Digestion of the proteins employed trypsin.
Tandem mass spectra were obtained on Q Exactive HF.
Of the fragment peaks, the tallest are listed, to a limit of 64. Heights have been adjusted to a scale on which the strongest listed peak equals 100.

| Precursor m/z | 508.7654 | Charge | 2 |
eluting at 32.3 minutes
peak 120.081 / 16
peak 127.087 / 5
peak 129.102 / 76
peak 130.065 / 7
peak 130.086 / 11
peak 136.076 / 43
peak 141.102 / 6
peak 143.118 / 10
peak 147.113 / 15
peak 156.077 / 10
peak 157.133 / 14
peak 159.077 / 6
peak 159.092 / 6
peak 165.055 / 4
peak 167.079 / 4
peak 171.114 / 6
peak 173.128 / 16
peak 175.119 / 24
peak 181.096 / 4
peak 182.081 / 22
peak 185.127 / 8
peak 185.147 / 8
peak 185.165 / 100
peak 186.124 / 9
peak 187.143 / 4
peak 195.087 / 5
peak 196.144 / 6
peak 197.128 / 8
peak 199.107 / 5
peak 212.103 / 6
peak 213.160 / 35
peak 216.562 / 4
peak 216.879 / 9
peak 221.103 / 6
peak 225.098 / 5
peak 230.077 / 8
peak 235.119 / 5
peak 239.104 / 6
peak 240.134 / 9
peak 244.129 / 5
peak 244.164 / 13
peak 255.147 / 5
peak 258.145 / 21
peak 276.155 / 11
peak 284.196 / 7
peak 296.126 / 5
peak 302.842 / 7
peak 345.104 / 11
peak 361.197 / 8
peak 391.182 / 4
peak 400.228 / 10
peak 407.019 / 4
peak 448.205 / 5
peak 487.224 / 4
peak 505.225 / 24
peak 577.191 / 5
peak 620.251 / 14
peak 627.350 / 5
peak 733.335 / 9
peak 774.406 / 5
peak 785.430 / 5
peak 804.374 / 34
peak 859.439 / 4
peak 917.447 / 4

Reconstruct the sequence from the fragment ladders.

For precursor m/z 508.7654 and charge 2+: neutral mass 1015.516 Da.

In the y series, reading runs from the C-terminus and begins at water plus a proton (19.018):
y1 147.113: +128.095 = K
y2 276.155: +129.042 = E
y3 391.182: +115.027 = D
y4 448.205: +57.023 = G
y5 505.225: +57.020 = G
y6 620.251: +115.026 = D
y7 733.335: +113.084 = L/I
y8 804.374: +71.039 = A
Step from the final y ion to the whole peptide (MH+): 212.15 = a gap (could be L/I + V, in either order)

b ladder from the N-terminus, baseline proton = 1.007:
b2 213.160: +212.153 = a gap (could be L/I + V, in either order)
b3 284.196: +71.036 = A

Putting the steps together: <212.153>ALDGGDEK. This is not a full sequence. L stands for leucine or isoleucine, which have the same mass.

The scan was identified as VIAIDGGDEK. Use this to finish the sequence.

212.153 Da is VI, whose residues add up to 212.152.
Calculated mass 1015.519 Da; observed 1015.516 Da.

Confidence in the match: 0.99
Annotation: {"y1-H2O+": 129.102, "y1-NH3+": 130.086, "y1+": 147.113, "a2+": 185.165, "b2+": 213.160, "internal DGG": 230.077, "y2-H2O+": 258.145, "y2+": 276.155, "b3+": 284.196, "internal DGGD": 345.104, "y3+": 391.182, "y4+": 448.205, "y5+": 505.225, "y6+": 620.251, "y7+": 733.335, "y8+": 804.374}